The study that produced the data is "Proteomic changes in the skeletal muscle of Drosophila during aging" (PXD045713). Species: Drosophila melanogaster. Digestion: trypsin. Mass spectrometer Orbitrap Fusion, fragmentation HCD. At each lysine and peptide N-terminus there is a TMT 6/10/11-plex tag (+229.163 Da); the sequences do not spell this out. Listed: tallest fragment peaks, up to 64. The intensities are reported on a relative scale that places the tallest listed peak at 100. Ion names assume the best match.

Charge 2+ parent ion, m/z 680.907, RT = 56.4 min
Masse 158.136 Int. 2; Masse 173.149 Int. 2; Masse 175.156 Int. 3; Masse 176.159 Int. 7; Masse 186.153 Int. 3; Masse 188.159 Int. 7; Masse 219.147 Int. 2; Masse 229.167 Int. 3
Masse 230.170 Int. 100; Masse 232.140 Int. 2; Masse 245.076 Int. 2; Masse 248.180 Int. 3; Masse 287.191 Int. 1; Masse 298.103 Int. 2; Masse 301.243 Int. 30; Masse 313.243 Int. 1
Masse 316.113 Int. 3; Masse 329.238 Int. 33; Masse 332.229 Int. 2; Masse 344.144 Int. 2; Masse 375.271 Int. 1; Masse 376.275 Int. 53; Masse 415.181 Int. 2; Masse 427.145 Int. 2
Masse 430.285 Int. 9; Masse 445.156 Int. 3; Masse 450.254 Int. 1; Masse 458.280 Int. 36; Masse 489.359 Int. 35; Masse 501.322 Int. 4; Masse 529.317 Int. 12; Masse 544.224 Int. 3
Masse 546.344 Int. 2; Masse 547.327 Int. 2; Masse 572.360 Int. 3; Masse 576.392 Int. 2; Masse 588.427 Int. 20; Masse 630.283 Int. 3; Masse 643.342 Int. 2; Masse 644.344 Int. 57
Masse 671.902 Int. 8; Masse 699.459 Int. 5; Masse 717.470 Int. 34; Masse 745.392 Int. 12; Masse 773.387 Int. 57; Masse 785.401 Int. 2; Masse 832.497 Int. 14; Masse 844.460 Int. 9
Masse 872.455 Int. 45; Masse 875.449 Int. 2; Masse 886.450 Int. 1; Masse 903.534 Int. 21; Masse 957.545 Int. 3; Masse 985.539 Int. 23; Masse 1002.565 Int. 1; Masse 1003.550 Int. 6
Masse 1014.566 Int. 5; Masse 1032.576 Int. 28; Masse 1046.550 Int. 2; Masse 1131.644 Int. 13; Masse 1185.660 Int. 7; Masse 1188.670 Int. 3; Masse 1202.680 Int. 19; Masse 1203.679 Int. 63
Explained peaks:
- y1 +K, 376.275
- y2 +L, 489.359
- y3 +V, 588.427
- y4 +E, 717.470
- y5 +D, 832.497
- y6 +A, 903.534
- y7 +E, 1032.576
- b1 +V, 329.238
- b2 +E, 458.280
- b3 +A, 529.317
- b4 +D, 644.344
- b5 +E, 773.387
- b6 +V, 872.455
- b7 +L, 985.539
- y4-H2O, 699.459
- y7-H2O, 1014.566
- a1, 301.243
- a2, 430.285
- a3, 501.322
- a5, 745.392
- a6, 844.460
- a7, 957.545
- precursor-H2O^2, 671.902
- int(DE), 245.076
- int(EAD-H2O), 298.103
- int(EAD), 316.113
- int(DEV), 344.144
- int(ADEV), 415.181
- int(EADE), 445.156
- intact tag, 230.170
Rank 1: VEADEVLK (99%)
Elemental formula: C55[13C]8H107N11[15N]2O19
Theoretical neutral mass: 1359.8015 Da
Explained intensity: 79%